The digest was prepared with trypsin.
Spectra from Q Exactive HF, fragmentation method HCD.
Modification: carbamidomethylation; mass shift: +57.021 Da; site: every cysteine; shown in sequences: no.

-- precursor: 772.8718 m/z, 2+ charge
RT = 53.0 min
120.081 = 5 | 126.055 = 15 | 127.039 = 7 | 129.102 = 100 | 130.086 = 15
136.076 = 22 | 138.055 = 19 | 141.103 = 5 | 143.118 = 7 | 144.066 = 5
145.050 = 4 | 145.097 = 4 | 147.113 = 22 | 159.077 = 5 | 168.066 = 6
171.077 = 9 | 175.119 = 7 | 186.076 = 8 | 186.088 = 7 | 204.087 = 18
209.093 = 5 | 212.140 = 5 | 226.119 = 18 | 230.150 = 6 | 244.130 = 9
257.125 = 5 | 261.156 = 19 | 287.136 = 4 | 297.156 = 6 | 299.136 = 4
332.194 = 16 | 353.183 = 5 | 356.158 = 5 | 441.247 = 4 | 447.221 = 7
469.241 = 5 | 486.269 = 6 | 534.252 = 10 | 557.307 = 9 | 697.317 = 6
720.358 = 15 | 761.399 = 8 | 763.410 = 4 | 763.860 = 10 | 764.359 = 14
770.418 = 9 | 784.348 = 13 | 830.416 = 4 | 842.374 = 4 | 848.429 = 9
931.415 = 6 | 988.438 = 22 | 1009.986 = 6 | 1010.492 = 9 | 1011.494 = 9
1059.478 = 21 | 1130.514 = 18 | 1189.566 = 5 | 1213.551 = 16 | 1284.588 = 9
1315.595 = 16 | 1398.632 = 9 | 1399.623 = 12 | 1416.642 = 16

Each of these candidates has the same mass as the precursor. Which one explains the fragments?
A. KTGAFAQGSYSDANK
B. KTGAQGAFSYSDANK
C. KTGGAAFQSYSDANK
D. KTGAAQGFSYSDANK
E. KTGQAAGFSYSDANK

It's E: KTGQAAGFSYSDANK. Totals of matched b and y ions: 16 for A, 19 for B, 19 for C, 19 for D and 22 for E.

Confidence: almost certain, 99%
Peak annotations:
129.102,y1-H2O
988.438,y9
147.113,y1
136.076,imm(Y)
1059.478,y10
261.156,y2
1130.514,y11
1416.642,y14
1315.595,y13
332.194,y3
1213.551,b12
130.086,y1-NH3
764.359,parent-NH3++
784.348,y7
1399.623,y14-NH3
534.252,y5
763.860,parent-H2O++
557.307,b6
848.429,b9
244.130,y2-NH3
1398.632,b14
1011.494,b10
1284.588,b13
761.399,b8
447.221,y4
186.088,int. GQ
697.317,y6
230.150,b2
931.415,y8
486.269,b5
120.081,imm(F)
159.077,int. TG
257.125,int. GQA
212.140,b2-H2O
469.241,b5-NH3
287.136,int. TGQ
830.416,b9-H2O